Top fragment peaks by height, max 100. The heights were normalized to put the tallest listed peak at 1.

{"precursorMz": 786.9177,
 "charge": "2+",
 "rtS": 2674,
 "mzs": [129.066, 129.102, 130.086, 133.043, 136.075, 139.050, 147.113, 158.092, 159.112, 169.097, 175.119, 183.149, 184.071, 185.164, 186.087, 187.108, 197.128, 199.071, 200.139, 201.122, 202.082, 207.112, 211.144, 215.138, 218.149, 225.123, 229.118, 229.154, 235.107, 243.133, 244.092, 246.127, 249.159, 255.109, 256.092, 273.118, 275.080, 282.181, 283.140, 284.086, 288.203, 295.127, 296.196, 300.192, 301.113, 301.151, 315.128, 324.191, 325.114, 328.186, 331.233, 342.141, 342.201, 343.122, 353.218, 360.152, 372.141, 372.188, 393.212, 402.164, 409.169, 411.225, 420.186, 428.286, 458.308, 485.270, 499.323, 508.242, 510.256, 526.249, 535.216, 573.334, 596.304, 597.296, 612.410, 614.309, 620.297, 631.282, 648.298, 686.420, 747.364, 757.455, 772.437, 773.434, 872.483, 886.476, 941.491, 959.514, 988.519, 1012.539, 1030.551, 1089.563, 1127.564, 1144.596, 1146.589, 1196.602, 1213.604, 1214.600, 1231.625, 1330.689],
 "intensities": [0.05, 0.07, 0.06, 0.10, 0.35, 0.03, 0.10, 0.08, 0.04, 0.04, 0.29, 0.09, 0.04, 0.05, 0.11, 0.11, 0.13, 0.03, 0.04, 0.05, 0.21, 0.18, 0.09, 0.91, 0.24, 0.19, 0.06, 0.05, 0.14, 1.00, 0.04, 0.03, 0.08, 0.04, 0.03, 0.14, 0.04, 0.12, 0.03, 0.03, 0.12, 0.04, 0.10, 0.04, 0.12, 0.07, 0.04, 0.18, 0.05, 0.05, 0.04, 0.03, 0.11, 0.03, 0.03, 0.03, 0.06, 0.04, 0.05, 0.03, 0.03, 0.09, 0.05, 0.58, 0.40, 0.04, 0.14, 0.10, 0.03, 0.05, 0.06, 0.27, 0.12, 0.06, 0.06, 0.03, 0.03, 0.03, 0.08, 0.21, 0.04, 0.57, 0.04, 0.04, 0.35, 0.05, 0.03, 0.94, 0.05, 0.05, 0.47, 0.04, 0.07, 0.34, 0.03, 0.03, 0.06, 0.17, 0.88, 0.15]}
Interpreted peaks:
b2	243.133
y8	959.514
a2	215.138
y11	1231.625
y6	757.455
y9	1030.551
y3	458.308
y7	872.483
y10	1144.596
y1	175.119
y4	573.334
y5	686.420
internal-SN	202.082
b2-H2O	225.123
b3-H2O	324.191
y11-NH3	1214.600
y12	1330.689
internal-SNA	273.118
internal-LVS-H2O	282.181
b6-H2O	596.304
y2	288.203
internal-VS	187.108
internal-NA	186.087
b3	342.201
b4-H2O	411.225
y1-NH3	158.092
internal-VSN	301.151
y10-NH3	1127.564
y11-H2O	1213.604
internal-LD	229.118
b5-NH3	526.249
y9-H2O	1012.539
internal-LD-CO	201.122
internal-VS-CO	159.112
internal-VS-H2O	169.097
internal-SN-H2O	184.071
internal-SNA-H2O	255.109
internal-VSNA	372.188
internal-LVS	300.192
internal-VSN-H2O	283.140
internal-SNAS	360.152
b6	614.309
Proposed sequence: ELVSNASDALDK(ac)IR 90%
Formula: C66H113N19O25 | Precursor error: +3.4 ppm | Explained intensity: 68% | Bond coverage: 12 of 13 | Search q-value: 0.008

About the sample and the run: Cleaved with trypsin. Fragmentation was carried out by HCD, with Q Exactive as the instrument.